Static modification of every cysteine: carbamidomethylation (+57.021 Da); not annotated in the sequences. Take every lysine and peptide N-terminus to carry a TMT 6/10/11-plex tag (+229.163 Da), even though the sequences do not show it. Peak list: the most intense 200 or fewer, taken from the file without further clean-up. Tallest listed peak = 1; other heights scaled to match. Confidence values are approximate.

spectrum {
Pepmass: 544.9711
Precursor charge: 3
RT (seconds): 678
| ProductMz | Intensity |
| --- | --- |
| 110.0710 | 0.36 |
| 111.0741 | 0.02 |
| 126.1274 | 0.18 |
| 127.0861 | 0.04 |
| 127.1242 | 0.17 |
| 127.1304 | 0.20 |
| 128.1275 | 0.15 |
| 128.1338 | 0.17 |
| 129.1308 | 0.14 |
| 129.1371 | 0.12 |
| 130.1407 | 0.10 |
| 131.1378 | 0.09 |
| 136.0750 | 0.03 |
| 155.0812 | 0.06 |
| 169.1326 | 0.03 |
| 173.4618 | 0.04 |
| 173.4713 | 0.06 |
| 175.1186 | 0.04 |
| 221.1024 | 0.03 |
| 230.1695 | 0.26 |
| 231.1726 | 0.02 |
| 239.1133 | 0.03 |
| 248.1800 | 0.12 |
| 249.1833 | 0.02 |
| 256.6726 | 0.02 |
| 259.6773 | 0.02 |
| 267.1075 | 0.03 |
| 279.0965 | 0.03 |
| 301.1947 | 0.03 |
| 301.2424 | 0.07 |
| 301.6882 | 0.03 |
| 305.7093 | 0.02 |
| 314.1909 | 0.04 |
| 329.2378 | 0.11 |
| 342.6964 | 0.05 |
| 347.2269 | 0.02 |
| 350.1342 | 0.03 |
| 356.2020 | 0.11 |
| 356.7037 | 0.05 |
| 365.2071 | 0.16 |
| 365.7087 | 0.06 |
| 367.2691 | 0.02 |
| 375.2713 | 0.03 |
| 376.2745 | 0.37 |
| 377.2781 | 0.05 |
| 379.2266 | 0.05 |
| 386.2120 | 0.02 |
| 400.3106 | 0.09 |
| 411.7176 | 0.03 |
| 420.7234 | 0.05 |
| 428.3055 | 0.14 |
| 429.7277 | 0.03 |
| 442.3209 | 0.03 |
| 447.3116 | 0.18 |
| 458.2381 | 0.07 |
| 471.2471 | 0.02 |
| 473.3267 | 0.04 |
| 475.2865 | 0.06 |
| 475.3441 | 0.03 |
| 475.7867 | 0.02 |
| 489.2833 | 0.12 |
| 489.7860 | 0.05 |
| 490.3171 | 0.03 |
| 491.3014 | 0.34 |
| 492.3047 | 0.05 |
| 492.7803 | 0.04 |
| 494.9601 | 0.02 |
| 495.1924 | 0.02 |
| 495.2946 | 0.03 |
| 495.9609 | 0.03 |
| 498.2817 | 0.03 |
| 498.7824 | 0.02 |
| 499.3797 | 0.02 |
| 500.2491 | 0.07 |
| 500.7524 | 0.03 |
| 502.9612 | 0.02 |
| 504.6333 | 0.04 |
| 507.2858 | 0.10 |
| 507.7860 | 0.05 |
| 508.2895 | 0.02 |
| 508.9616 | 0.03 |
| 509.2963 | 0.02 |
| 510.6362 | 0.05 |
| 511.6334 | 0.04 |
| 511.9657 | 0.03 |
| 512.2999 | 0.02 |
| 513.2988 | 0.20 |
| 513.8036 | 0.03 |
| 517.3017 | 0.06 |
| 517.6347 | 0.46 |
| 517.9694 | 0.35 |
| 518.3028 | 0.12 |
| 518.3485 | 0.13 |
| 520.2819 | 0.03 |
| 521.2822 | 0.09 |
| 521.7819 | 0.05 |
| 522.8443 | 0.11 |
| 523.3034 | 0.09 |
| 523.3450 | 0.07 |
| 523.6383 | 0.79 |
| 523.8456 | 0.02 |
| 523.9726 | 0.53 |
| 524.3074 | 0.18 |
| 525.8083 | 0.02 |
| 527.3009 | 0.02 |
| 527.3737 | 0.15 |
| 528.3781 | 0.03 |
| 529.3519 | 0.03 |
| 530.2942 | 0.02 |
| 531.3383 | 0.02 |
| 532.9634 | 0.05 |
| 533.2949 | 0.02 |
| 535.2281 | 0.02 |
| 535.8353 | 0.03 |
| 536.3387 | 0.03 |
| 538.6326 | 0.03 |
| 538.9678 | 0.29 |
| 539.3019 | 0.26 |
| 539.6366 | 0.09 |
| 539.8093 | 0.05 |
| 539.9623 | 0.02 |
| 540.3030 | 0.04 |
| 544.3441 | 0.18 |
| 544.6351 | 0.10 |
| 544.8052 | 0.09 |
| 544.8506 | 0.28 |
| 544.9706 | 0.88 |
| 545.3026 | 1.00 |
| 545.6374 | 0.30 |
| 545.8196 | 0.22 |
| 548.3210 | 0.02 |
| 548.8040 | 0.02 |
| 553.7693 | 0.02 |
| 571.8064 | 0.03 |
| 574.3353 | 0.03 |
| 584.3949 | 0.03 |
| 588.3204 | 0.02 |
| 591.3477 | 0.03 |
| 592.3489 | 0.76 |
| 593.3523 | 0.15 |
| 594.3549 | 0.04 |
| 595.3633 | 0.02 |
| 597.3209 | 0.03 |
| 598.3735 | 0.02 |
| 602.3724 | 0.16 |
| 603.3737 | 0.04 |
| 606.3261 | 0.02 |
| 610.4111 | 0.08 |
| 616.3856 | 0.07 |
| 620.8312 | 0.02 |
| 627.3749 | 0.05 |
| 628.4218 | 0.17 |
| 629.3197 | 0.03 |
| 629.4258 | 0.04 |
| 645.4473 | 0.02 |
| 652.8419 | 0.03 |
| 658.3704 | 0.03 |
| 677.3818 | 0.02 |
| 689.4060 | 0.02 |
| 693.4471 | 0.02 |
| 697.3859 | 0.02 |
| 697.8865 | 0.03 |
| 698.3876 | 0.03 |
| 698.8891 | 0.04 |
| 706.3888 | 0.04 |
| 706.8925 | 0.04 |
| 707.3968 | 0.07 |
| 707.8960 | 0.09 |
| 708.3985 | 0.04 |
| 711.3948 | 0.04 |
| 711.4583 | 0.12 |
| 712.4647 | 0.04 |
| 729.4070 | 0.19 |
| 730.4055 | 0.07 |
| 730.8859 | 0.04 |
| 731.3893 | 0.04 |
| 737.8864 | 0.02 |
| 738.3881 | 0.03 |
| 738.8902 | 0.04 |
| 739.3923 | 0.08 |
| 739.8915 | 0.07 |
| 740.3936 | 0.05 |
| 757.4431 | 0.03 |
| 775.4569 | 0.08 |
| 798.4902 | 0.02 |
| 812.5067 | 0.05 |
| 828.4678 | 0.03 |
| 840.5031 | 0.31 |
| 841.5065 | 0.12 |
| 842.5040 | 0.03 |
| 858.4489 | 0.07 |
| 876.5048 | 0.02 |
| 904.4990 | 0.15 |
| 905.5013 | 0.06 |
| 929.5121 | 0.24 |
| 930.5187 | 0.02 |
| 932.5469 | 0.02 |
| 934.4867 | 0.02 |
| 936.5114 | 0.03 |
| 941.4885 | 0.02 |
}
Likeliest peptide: VVVTM[Oxidation]EHTDK
Estimated confidence: 0.99
Modified residues: oxidation on M5 | Formula: C65[13C]8H123N15[15N]2O22S | Calculated mass: 1631.8958 Da | Mass error: -2.7 ppm | Matched intensity: 61% | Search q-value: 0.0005 | Protein: Succinyl-CoA:3-ketoacid-coenzyme A transferase (CTHT_0017510, G0S2K1) | Position in protein: 444-453 | Residues the ladder does not order: none
Ion assignments:
545.3026	precursor^3 M+1
544.9706	precursor^3
523.6383	precursor-CH4SO^3
592.3489	y3
523.9726	precursor-CH4SO^3 M+1
376.2745	y1
110.0710	imm(H)
491.3014	y2
840.5031	b6-CH4SO
545.6374	precursor^3 M+2
538.9678	precursor-H2O^3
230.1695	intact tag
539.3019	precursor-H2O^3 M+1
127.1304	reporter ion
729.4070	y4
126.1274	reporter ion
524.3074	precursor-CH4SO^3 M+2
128.1338	reporter ion
127.1242	reporter ion
628.4218	b4
365.2071	y4^2
527.3737	b3
128.1275	reporter ion
593.3523	y3 M+1
904.4990	b6
129.1308	reporter ion
428.3055	b2
841.5065	b6-CH4SO M+1
129.1371	reporter ion
711.4583	b5-CH4SO
329.2378	b1
356.2020	y4-H2O^2
130.1407	reporter ion
539.6366	precursor-H2O^3 M+2
521.2822	b7^2
131.1378	reporter ion
400.3106	a2
610.4111	b4-H2O
775.4569	b5
858.4489	y5
730.4055	y4 M+1
301.2424	a1
365.7087	y4^2 M+1
905.5013	b6 M+1
492.3047	y2 M+1
521.7819	b7^2 M+1
356.7037	y4-H2O^2 M+1
420.7234	y5-H2O^2
377.2781	y1 M+1
629.4258	b4 M+1
594.3549	y3 M+2
711.3948	y4-H2O
712.4647	b5-CH4SO M+1
239.1133	internal-HT
574.3353	y3-H2O
528.3781	b3 M+1
842.5040	b6-CH4SO M+2
652.8419	y9^2
629.3197	b9^2
571.8064	b8^2
429.7277	y5^2
267.1075	internal-EH
221.1024	internal-HT-H2O
757.4431	b5-H2O
876.5048	a6
499.3797	a3
231.1726	intact tag M+1
941.4885	y6-CH4SO
595.3633	y3 M+3
553.7693	y7^2
111.0741	imm(H) M+1

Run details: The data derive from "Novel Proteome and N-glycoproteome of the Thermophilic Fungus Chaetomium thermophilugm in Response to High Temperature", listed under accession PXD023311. The material is from Thermochaetoides thermophila. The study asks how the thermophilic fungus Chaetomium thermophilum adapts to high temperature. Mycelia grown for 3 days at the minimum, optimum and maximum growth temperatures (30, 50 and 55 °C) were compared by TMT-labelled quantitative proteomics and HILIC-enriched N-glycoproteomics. Conditions of this sample: strain: CGMCC 3.17990; material: mycelium; medium: CCM medium; time: 3 days growth; temperature: 30, 50 and 55 °C mixed in one TMT set; fraction: 16. The sample was digested using trypsin. How were the spectra acquired? On Q Exactive Plus, using HCD.